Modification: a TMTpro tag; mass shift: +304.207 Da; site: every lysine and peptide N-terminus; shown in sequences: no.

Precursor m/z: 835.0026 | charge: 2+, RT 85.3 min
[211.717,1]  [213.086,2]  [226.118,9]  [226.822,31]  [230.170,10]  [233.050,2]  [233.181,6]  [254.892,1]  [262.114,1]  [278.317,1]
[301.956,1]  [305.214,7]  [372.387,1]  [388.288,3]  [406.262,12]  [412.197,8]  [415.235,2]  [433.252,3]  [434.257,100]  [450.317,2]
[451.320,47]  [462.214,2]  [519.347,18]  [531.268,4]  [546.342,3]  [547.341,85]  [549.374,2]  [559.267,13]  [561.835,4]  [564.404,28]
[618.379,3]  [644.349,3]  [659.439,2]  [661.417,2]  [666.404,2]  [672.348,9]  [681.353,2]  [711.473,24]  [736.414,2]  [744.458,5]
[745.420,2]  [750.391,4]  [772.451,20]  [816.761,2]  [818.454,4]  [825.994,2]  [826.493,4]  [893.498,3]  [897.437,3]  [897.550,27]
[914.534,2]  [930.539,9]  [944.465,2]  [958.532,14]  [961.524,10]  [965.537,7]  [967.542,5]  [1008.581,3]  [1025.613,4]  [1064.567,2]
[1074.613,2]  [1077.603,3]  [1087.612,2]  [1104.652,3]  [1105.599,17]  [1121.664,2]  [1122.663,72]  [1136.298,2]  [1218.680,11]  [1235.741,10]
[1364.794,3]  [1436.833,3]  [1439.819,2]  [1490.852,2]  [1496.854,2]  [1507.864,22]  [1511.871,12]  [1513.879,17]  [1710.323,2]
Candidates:
* EIPQWFIK 99%
Modifications: only the fixed ones | Formula: C69[13C]14H127N13[15N]4O18 | Monoisotopic mass: 1667.9896 Da | Matched intensity: 73% | Bonds covered: 7 of 7 | Order taken from the database: none
Ion assignments:
mz,ion
451.320,y(1)+
564.404,y(2)+
711.473,y(3)+
897.550,y(4)+
1025.613,y(5)+
1122.663,y(6)+
561.835,y(6)++
1235.741,y(7)+
618.379,y(7)++
434.257,b(1)+
547.341,b(2)+
772.451,b(4)+
958.532,b(5)+
1105.599,b(6)+
1218.680,b(7)+
1008.581,y(5)-NH3+
406.262,a(1)+
519.347,a(2)+
744.458,a(4)+
930.539,a(5)+
1077.603,a(6)+
825.994,precursor-H2O++
826.493,precursor-NH3++
226.118,PQ internal
412.197,PQW internal
462.214,QWF internal
559.267,PQWF internal
672.348,PQWFI internal
305.214,intact tag

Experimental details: Proteolysis was carried out with trypsin. Measurements were performed with Orbitrap Fusion Lumos as the instrument.